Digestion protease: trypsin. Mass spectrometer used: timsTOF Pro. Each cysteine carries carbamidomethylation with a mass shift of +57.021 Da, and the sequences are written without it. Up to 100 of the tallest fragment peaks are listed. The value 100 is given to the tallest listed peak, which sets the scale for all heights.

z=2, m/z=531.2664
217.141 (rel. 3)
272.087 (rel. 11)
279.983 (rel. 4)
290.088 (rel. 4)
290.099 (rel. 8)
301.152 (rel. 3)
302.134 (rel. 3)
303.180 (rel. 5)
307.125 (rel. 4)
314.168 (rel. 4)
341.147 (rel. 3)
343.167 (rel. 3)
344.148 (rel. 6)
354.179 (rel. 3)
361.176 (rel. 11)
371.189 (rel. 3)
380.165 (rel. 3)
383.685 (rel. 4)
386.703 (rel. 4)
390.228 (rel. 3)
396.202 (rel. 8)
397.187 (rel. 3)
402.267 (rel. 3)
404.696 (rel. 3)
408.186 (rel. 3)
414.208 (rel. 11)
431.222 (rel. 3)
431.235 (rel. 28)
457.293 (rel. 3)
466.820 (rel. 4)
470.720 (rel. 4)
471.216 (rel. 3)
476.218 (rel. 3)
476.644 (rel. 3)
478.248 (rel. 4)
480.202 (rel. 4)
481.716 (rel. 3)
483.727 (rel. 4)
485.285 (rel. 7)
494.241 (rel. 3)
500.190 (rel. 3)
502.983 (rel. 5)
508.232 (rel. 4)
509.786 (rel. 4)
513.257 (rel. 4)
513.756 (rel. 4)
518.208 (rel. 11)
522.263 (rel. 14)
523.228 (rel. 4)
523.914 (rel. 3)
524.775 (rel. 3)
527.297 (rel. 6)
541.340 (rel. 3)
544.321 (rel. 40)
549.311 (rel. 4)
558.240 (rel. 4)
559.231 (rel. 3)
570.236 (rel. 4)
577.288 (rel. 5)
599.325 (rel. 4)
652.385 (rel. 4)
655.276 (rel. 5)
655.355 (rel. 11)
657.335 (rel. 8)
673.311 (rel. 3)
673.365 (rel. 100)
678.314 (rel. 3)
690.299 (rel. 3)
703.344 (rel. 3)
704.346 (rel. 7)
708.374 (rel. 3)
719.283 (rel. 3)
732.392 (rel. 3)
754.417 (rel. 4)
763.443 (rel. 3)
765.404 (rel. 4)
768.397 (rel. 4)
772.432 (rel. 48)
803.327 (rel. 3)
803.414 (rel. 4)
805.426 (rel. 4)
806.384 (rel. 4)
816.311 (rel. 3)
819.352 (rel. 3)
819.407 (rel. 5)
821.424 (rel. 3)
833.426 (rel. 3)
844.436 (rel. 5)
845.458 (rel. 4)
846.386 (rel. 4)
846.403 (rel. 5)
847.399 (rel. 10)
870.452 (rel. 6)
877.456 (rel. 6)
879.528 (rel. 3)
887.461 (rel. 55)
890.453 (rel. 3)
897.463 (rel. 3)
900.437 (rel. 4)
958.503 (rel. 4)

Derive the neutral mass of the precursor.
Neutral mass = 2 × (m/z − 1.00728) = 1060.518 Da.

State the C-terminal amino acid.
Arginine [R].

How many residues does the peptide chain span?
A total of 9 residues.

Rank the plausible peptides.
SSDVEIQQR
Estimated confidence: 99%

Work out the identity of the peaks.
303.180 = y2 +QR | 431.235 = y3 +Q | 544.321 = y4 +I | 673.365 = y5 +E | 772.432 = y6 +V | 887.461 = y7 +D | 290.099 = b3 +SSD | 518.208 = b5 +VE | 414.208 = y3-NH3 | 527.297 = y4-NH3 | 655.355 = y5-H2O | 754.417 = y6-H2O | 272.087 = b3-H2O | 522.263 = prec-H2O^2+ | 302.134 = int. SDV | 344.148 = int. DVE